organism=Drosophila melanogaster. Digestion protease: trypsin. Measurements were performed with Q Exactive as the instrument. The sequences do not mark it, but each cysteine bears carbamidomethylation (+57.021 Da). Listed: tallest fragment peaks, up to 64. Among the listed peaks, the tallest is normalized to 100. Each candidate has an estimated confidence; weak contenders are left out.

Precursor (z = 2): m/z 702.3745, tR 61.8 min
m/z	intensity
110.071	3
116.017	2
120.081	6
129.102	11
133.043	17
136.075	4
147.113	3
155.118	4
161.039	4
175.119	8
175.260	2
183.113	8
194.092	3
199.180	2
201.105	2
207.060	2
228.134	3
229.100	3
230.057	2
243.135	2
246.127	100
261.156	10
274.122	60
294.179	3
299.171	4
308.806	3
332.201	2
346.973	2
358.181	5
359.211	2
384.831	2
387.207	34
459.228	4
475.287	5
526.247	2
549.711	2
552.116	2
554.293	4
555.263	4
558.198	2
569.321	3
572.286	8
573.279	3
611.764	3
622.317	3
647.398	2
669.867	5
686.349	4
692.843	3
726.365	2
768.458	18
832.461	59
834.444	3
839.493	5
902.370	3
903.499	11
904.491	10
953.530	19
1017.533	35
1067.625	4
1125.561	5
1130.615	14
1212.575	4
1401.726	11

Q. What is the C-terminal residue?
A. Lysine, i.e. K.

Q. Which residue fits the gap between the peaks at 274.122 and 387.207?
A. Delta = 113.085; match: leucine or isoleucine (L/I) (residue mass 113.084).

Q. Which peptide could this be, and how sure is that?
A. CLLNAPIM[Oxidation]TINK
Conf.: 99%

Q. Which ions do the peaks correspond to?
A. y1+ = 147.11; y2+ = 261.16; y4+ = 475.29; y5+ = 622.32; y7+ = 832.46; y8+ = 903.50; y9+ = 1017.53; y10+ = 1130.62; b2+ = 274.12; b3+ = 387.21; b5+ = 572.29; y1-H2O+ = 129.10; y7-CH4SO+ = 768.46; y8-CH4SO+ = 839.49; b5-NH3+ = 555.26; a1+ = 133.04; a2+ = 246.13; a3+ = 359.21; internal-LN = 228.13; internal-LNA = 299.17; internal-PIM[Oxidation] = 358.18; internal-PIM[Oxidation]T = 459.23; internal-PIM[Oxidation]TIN = 686.35

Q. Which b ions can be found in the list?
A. b2, b3 and b5.